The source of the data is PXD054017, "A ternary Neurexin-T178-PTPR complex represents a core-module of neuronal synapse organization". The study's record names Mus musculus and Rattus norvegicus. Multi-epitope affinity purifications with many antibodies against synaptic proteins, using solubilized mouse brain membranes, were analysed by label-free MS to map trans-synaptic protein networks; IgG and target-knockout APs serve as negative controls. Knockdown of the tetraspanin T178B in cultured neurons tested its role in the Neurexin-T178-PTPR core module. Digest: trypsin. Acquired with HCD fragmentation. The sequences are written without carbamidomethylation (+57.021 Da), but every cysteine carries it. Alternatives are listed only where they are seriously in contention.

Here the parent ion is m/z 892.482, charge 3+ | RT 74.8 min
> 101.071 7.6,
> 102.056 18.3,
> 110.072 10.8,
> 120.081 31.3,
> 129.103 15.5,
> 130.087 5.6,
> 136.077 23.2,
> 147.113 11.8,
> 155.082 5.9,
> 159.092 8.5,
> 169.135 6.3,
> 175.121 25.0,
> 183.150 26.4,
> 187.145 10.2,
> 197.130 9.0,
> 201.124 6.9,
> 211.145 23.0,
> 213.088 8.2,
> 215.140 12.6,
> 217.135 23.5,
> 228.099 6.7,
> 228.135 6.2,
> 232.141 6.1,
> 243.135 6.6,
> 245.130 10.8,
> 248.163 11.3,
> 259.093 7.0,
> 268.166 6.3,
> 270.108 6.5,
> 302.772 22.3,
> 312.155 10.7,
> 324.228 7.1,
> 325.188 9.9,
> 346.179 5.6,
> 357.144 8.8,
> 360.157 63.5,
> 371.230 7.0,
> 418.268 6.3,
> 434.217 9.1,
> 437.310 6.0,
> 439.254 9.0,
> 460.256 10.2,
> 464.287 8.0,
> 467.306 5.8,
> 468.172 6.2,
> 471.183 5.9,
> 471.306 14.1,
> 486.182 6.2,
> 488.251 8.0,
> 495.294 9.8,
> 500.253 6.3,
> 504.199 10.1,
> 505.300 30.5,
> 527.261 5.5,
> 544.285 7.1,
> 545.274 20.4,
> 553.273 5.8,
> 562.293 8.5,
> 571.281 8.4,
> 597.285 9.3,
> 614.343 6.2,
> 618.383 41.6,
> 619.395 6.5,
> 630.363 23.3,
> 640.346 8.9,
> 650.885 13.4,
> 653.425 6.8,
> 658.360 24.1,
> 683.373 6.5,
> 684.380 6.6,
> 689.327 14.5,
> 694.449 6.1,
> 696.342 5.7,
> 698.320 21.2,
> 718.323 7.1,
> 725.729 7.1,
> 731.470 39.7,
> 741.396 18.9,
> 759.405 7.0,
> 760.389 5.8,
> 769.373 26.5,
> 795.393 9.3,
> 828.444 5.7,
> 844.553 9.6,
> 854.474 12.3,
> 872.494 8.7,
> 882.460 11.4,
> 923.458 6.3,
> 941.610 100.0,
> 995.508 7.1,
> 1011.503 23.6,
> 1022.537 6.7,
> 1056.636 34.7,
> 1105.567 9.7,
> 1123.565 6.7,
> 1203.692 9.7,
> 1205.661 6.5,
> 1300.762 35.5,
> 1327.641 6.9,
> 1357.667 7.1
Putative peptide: YGGPLGITISGTEEPFDPIIISGLTK, probability 99%
Mods: none | Chemical formula: C123H195N27O39 | Backbone bonds with an ion: 16 of 25 | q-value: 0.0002 | Precursor neutral mass: 2674.424 Da
Fragment annotation:
| m/z | ion |
|---|---|
| 102.056 | imm E |
| 120.081 | imm F |
| 129.103 | y1-H2O |
| 130.087 | y1-NH3 |
| 136.077 | imm Y |
| 147.113 | y1 |
| 155.082 | internal-GP |
| 183.150 | internal-PL-CO |
| 187.145 | internal-IT-CO |
| 197.130 | internal-IT-H2O |
| 201.124 | y4-NH3++ |
| 211.145 | internal-PL |
| 213.088 | internal-DP |
| 215.140 | internal-IT |
| 217.135 | internal-PF-CO |
| 245.130 | internal-PF |
| 248.163 | y2 |
| 259.093 | internal-EE |
| 268.166 | internal-GPL |
| 324.228 | internal-PII |
| 325.188 | internal-GGPL |
| 360.157 | internal-PFD |
| 371.230 | internal-IISG |
| 418.268 | y4 |
| 439.254 | internal-DPII |
| 460.256 | a5 |
| 471.306 | y9++ |
| 488.251 | b5 |
| 505.300 | y5 |
| 527.261 | b6-H2O |
| 545.274 | b6 |
| 618.383 | y6 |
| 630.363 | a7 |
| 640.346 | b7-H2O |
| 650.885 | y12++ |
| 658.360 | b7 |
| 731.470 | y7 |
| 741.396 | b8-H2O |
| 759.405 | b8 |
| 844.553 | y8 |
| 854.474 | b9-H2O |
| 872.494 | b9 |
| 941.610 | y9 |
| 1056.636 | y10 |
| 1203.692 | y11 |
| 1300.762 | y12 |
| 1357.667 | b14-H2O |